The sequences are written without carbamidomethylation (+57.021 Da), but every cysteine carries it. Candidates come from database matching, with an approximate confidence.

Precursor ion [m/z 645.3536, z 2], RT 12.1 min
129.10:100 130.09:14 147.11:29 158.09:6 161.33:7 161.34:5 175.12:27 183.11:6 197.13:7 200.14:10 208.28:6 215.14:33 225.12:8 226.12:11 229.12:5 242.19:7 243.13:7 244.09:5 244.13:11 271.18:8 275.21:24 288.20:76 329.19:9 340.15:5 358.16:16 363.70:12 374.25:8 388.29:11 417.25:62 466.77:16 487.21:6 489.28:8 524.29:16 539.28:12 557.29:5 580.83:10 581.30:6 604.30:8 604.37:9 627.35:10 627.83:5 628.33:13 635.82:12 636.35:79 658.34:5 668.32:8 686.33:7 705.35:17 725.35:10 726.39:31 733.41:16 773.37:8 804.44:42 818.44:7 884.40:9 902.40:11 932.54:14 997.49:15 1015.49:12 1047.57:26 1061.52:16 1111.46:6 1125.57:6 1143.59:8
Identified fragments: y1-H2O = 129.10, y1-NH3 = 130.09, y1 = 147.11, KA internal = 200.14, a2 = 215.14, b2-H2O = 225.12, LD internal = 229.12, IK internal = 242.19, b2 = 243.13, DK internal = 244.13, y2 = 275.21, b3-H2O = 340.15, b3 = 358.16, y3 = 388.29, y8(2+) = 466.77, y9(2+) = 524.29, b5-H2O = 539.28, b5 = 557.29, y10(2+) = 580.83, y5 = 604.37, precursor-H2O(2+) = 636.35, a6 = 658.34, b6-H2O = 668.32, b6 = 686.33, y6 = 733.41, b7 = 773.37, y7 = 804.44, b8-H2O = 884.40, b8 = 902.40, y8 = 932.54, b9-H2O = 997.49, b9 = 1015.49, y9 = 1047.57, b10-H2O = 1125.57, b10 = 1143.59
First choice: ELDKAESEIKK (almost certain, 99%)
Modifications: none | Elemental formula: C55H96N14O21 | Precursor error: +4.0 ppm | Matched intensity: 60% | Bond coverage: 10 of 10 | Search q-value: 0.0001 | Protein match: Rab GTPase-activating protein 1 (RABGAP1, Q9Y3P9) | Location: 919-929 | Residues whose order the peaks leave open: none

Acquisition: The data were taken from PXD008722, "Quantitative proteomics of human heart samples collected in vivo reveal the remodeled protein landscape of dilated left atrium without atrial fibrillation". The biological source of the sample is Homo sapiens. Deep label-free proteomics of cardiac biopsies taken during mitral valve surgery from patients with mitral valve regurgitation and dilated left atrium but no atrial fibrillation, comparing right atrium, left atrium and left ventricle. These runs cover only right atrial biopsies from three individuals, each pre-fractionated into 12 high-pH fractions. Protein digestion was performed with trypsin. Peptides were fragmented with HCD and the spectra were recorded on Q Exactive.